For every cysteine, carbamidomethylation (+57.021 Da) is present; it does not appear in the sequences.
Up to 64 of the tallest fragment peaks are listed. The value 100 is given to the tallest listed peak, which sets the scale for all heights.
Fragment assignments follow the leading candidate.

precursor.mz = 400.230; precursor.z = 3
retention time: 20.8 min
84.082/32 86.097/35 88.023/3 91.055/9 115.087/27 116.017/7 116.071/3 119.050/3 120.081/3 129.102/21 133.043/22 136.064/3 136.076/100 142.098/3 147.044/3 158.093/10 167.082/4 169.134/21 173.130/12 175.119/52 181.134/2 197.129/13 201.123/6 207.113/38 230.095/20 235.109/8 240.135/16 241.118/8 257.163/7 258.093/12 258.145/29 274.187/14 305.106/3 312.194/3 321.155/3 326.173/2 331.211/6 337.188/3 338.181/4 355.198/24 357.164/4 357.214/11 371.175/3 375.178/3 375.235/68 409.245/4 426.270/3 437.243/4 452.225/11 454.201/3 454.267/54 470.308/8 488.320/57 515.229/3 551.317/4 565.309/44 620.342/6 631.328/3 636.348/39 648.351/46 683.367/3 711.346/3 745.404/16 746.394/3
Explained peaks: 175.12: y1 | 274.19: y2 | 375.24: y3 | 488.32: y4 | 648.35: y5 | 745.40: y6 | 258.15: b2 | 355.20: b3 | 454.27: b4 | 551.32: b5 | 711.35: b6 | 158.09: y1-NH3 | 257.16: y2-NH3 | 470.31: y4-H2O | 631.33: y5-NH3 | 240.14: b2-H2O | 241.12: b2-NH3 | 337.19: b3-H2O | 437.24: b4-NH3 | 426.27: a4 | 169.13: int PV-CO | 173.13: int TV-CO | 197.13: int PV | 201.12: int TV | 230.10: int PC-CO | 258.09: int PC | 326.17: int EPV | 371.18: int PCL | 84.08: immonium K-NH3 | 86.10: immonium L/I | 133.04: immonium C(cam)
Ranked matches:
1) KEPVPCLTVR, probability 0.90
Formula: C52H91N15O15S; Calculated mass: 1197.6540 Da; Explained intensity: 61%; From protein: Metallo-beta-lactamase domain-containing protein (SMACR_07748, A0A8S8ZKY6); Residues: 296-305; Precursor neutral mass: 1197.668 Da

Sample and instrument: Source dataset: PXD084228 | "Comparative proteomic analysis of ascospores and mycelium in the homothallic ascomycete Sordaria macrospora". Biological source: Sordaria macrospora. Protease: trypsin. MS instrument: Q Exactive HF | fragmentation: HCD.